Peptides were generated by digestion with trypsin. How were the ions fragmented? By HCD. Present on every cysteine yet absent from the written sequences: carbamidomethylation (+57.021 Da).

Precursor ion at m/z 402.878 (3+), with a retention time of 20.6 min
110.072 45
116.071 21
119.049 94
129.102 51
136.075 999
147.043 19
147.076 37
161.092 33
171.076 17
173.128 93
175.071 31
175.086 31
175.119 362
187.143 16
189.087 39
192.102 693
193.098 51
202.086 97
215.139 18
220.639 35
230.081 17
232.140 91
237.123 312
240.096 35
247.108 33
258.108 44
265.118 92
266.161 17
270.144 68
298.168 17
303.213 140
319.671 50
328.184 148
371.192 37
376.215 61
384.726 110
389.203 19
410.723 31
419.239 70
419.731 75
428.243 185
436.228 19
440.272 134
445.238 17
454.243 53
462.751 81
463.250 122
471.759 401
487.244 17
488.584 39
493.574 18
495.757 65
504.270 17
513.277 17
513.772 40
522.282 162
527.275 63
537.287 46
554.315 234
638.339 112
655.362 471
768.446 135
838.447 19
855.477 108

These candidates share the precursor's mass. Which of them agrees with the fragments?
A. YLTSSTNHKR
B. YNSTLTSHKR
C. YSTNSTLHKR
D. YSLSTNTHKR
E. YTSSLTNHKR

The peptide is YTSSLTNHKR (E). Number of matched b and y ions: 8 for A, 5 for B, 7 for C, 7 for D and 14 for E.

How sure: 0.99
Fragment matches:
110.07	H immonium
136.08	Y immonium
147.08	int(SS-CO)
161.09	int(TS-CO)
171.08	int(TS-H2O)
175.07	int(SS)
175.12	y1+
187.14	int(LT-CO)
189.09	int(TS)
215.14	int(LT)
220.64	y3++
237.12	a2+
247.11	b2-H2O+
265.12	b2+
266.16	int(HK)
303.21	y2+
319.67	y5-NH3++
328.18	y5++
376.22	y6-NH3++
384.73	y6++
389.20	int(TSSL)
419.24	y7-H2O++
419.73	y7-NH3++
428.24	y7++
440.27	y3+
462.75	y8-H2O++
463.25	y8-NH3++
471.76	y8++
513.28	y9-H2O++
513.77	y9-NH3++
522.28	y9++
537.29	y4-NH3+
554.32	y4+
638.34	y5-NH3+
655.36	y5+
768.45	y6+
838.45	y7-NH3+
855.48	y7+